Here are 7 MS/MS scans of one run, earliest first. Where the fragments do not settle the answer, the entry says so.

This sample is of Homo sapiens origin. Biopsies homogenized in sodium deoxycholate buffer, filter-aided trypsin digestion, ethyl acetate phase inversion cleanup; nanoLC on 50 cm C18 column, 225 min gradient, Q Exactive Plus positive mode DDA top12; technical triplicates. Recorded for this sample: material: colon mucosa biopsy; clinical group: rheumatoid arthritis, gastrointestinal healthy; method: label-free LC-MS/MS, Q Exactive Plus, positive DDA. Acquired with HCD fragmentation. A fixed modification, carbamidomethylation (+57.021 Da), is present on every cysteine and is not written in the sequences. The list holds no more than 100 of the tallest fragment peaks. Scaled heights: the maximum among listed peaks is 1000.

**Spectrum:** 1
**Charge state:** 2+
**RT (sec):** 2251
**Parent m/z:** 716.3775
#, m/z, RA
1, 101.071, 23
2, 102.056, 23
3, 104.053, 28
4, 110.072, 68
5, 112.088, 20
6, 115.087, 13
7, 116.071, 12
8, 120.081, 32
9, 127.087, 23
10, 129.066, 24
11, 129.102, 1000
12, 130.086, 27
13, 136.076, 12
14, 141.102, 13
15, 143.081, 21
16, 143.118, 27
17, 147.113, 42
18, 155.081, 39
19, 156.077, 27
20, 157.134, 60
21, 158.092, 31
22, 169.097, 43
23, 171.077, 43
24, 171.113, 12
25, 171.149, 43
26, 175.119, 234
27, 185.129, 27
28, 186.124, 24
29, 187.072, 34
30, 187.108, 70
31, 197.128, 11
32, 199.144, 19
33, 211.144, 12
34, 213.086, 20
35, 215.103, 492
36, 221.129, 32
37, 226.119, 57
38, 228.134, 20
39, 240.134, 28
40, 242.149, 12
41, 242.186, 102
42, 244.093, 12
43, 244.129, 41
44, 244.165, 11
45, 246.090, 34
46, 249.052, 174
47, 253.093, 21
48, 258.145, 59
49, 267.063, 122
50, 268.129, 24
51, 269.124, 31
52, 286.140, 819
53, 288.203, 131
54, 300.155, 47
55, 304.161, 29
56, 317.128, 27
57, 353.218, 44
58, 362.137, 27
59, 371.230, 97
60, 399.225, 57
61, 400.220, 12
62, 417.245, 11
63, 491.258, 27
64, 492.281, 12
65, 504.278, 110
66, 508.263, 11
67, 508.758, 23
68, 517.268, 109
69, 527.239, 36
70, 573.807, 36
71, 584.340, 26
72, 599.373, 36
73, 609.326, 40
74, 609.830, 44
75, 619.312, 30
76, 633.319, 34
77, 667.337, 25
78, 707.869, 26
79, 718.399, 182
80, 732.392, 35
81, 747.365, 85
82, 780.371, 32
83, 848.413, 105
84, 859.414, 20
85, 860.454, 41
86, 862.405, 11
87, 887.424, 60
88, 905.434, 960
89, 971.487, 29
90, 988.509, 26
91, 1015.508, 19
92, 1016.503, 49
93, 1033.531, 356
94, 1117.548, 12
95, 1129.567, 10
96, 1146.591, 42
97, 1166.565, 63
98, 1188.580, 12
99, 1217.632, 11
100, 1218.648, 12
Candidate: VDALKGTNESLER (99%)
Explained intensity: 58%; Precursor neutral mass: 1430.740 Da
Assigned peaks: y8 905.434 | b3 286.140 | b2 215.103 | y9 1033.531 | y1 175.119 | y4 504.278 | y9²⁺ 517.268 | y7 848.413 | int. LK 242.186 | a4 371.230 | y6 747.365 | a2 187.108 | int. AL-CO 157.134 | y8-H2O 887.424 | a3 258.145 | b4 399.225 | y9-NH3 1016.503 | int. DAL 300.155 | y11²⁺+i 609.830 | y11²⁺ 609.326 | y10²⁺ 573.807 | y5 633.319 | int. DA 187.072 | y1-NH3 158.092 | y2 304.161 | int. AL 185.129 | b6 584.340 | prec-NH3²⁺ 707.869 | b3-H2O 268.129 | int. KG 186.124 | immonium E 102.056 | y9-NH3²⁺ 508.758 | immonium R-NH3 112.088 | b10 1015.508 | int. NE 244.093 | b8²⁺ 400.220 | b10²⁺ 508.263 | y3 417.245

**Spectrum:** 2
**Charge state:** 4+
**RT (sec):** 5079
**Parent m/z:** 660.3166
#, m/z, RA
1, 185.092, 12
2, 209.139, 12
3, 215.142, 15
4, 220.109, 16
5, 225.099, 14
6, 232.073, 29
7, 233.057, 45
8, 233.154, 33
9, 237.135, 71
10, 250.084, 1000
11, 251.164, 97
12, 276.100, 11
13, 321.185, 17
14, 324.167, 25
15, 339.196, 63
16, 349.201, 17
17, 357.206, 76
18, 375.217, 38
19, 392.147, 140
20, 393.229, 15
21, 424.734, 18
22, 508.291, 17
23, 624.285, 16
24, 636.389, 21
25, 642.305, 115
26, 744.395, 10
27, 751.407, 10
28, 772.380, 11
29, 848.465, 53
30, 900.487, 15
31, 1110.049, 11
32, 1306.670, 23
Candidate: [+42.0106]-HSPSGAVEECHVSELEPDKYAVR (60%)
Precursor neutral mass: 2637.237 Da
Assigned peaks: y7 848.465 | y11 1306.670 | y5 636.389 | y7²⁺ 424.734 | y4 508.291 | y6 751.407

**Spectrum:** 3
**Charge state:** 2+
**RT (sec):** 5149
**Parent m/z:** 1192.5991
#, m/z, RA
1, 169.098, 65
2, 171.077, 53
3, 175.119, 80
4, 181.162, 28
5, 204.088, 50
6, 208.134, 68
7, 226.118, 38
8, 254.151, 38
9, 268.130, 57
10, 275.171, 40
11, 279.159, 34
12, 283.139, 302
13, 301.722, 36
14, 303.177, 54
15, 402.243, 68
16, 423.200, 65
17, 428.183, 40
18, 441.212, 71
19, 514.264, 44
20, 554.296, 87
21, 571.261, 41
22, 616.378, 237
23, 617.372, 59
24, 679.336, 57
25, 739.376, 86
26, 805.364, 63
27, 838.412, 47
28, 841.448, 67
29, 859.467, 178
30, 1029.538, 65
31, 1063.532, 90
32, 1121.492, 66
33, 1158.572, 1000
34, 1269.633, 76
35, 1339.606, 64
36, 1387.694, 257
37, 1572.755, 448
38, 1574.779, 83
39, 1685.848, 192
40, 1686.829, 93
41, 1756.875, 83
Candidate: SVAPANSALGQTQPSDQDTLVQR isolated at M+1 (90%)
Explained intensity: 71%; Precursor neutral mass: 2383.184 Da (M+1 peak)
Assigned peaks: y10 1158.572 | y14 1572.755 | int. PAN 283.139 | y12 1387.694 | y5 616.378 | y15 1685.848 | y7 859.467 | y20²⁺ 1063.532 | int. PANSAL 554.296 | y16 1756.875 | y1 175.119 | int. PANSA 441.212 | y3 402.243 | y7-H2O 841.448 | b2-H2O 169.098 | y2 303.177 | int. QP 226.118

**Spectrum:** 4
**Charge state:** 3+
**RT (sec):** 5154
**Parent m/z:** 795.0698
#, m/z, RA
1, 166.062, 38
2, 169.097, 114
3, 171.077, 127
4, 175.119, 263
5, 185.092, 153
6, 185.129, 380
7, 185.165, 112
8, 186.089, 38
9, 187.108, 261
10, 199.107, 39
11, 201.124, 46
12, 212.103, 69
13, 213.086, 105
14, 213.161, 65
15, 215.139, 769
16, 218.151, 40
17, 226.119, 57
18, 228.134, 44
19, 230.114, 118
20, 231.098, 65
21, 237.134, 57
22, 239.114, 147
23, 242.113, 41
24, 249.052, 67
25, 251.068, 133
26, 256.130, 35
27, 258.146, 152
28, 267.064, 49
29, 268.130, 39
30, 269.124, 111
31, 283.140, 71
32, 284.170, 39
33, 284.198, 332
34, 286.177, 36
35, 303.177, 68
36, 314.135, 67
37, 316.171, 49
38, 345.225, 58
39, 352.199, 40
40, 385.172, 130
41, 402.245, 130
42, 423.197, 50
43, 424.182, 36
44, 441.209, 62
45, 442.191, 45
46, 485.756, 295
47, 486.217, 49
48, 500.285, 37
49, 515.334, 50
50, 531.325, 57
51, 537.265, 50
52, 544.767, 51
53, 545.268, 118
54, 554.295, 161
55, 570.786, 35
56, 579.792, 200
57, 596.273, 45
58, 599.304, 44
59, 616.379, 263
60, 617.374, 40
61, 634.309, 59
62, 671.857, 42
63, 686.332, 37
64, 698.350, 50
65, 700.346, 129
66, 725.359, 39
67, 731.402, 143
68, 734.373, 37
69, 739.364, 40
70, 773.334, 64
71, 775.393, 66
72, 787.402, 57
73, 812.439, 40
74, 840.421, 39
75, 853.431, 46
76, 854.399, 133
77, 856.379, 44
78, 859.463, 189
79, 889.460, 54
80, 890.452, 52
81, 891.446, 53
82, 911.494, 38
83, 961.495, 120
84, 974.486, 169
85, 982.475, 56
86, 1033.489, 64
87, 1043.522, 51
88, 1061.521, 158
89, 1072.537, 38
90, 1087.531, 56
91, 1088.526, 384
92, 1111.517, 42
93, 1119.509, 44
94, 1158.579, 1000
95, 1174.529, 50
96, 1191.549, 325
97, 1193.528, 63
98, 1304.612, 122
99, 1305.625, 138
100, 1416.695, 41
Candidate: SVAPANSALGQTQPSDQDTLVQR (99%)
Explained intensity: 34%; Precursor neutral mass: 2382.188 Da
Assigned peaks: y10 1158.579 | y1 175.119 | y5 616.379 | b2 187.108 | y10²⁺ 579.792 | y7 859.463 | y8 974.486 | int. PANSAL 554.295 | y9 1061.521 | b3 258.146 | y6 731.402 | b14-NH3 1305.625 | y3 402.245 | b2-H2O 169.097 | int. PAN 283.140 | y2 303.177 | int. PANSA 441.209 | y9-H2O 1043.522 | y4 515.334 | b8 698.350 | y10-H2O²⁺ 570.786

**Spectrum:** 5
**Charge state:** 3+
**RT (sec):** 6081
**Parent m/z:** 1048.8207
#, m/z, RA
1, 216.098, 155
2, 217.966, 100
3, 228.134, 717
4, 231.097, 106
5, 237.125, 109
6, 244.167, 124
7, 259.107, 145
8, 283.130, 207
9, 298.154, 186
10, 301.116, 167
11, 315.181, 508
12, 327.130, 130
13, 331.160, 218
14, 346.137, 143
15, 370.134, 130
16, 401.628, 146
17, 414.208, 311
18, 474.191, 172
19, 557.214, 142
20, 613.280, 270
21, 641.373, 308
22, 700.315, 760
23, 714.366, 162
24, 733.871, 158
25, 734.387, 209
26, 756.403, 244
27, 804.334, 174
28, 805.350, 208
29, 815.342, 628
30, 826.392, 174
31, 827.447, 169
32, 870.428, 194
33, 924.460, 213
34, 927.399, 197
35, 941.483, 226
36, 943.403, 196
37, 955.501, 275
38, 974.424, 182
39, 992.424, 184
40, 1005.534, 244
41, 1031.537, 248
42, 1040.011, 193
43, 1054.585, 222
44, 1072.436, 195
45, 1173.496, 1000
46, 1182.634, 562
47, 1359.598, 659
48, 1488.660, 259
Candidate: VQWKVDNALQSGNSQESVTEQDSKDSTY isolated at M+1 (85%)
Explained intensity: 66%; Precursor neutral mass: 3143.440 Da (M+1 peak)
Assigned peaks: y10 1173.496 | y6 700.315 | b2 228.134 | y12 1359.598 | y7 815.342 | b10 1182.634 | int. WK 315.181 | b3 414.208 | b5 641.373 | y5 613.280 | y13 1488.660 | b6 756.403 | b8 941.483 | b9 1054.585 | int. DSK 331.160 | b8-NH3 924.460 | y2 283.130 | y8 943.403 | y9 1072.436 | int. DNA 301.116 | int. QS 216.098 | int. SGNS 346.137 | int. TE 231.097

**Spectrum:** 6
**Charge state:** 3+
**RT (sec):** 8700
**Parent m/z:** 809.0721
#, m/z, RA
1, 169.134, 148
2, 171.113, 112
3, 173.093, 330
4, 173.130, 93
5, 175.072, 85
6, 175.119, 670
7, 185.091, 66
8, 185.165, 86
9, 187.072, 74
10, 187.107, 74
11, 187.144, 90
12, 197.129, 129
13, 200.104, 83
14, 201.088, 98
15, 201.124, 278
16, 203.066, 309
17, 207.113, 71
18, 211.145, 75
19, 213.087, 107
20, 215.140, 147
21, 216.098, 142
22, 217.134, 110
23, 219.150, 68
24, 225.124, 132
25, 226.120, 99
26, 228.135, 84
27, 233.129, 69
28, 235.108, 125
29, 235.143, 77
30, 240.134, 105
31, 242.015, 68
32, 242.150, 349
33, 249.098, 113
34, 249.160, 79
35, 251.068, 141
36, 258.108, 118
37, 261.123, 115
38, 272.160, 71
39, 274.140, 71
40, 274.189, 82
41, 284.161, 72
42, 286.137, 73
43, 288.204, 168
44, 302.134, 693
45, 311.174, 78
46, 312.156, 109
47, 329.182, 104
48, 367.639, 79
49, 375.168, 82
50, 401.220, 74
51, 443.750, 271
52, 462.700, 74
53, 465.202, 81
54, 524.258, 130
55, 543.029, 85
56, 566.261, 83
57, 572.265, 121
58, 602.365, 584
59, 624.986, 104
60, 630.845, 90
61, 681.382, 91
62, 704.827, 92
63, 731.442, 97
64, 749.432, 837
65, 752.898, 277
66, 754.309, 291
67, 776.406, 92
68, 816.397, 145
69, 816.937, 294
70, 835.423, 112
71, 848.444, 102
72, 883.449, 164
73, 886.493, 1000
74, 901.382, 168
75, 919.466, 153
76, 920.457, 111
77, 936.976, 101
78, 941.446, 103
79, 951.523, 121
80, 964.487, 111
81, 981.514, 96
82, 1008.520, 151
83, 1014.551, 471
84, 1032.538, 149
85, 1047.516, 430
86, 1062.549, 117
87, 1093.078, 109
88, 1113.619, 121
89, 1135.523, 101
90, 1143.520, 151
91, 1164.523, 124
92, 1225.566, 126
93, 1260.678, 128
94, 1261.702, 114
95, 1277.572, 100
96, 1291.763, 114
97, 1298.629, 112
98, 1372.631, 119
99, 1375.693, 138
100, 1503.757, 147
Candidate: SDVYAQEKQDFVQHFSQIVR isolated at M+1 (90%)
Explained intensity: 38%; Precursor neutral mass: 2424.194 Da (M+1 peak)
Assigned peaks: y7 886.493 | y6 749.432 | b3 302.134 | y1 175.119 | y5 602.365 | y8 1014.551 | b2 203.066 | y7²⁺ 443.750 | y12 1503.757 | y11 1375.693 | y10 1260.678 | b10 1164.523 | y9 1113.619 | int. SQI 329.182 | y10²⁺ 630.845 | a2 175.072 | y2 274.189 | b4 465.202 | int. SQI-H2O 311.174 | a3 274.140

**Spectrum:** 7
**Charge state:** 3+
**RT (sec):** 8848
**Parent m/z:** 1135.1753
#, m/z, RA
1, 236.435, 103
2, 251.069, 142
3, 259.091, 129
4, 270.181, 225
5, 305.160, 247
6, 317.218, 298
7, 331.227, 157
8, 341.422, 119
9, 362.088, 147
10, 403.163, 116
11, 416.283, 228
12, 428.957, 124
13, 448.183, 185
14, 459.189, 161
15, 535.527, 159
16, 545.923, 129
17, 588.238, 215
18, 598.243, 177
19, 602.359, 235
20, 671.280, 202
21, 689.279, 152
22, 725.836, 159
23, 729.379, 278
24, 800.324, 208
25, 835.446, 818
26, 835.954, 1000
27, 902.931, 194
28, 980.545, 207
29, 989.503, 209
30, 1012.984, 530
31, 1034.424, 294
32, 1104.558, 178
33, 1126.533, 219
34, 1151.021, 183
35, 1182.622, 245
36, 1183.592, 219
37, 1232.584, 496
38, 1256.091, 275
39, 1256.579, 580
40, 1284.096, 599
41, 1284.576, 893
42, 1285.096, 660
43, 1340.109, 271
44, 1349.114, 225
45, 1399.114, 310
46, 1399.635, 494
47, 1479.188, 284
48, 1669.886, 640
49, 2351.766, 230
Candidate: GGAFDGTTEGPFN[+0.9840]QGYGEGAKEGADEEEWVVAK (40%) / GGAFDGTTEGPFNQ[+0.9840]GYGEGAKEGADEEEWVVAK (25%) / GGAFDGTTEGPFNQGYGEGAKEGADEEEWVVAK isolated at M+1 (25%)
Precursor neutral mass: 3402.504 Da
Assigned peaks (best match): y24²⁺ 1284.576 | y11 1232.584 | y26²⁺ 1399.635 | y3 317.218 | y23²⁺ 1256.091 | y25-H2O²⁺ 1340.109 | y5 602.359 | y4 416.283 | int. VVA 270.181 | y25²⁺ 1349.114 | b7-H2O 588.238 | y8 989.503 | b5 448.183 | b8-H2O 689.279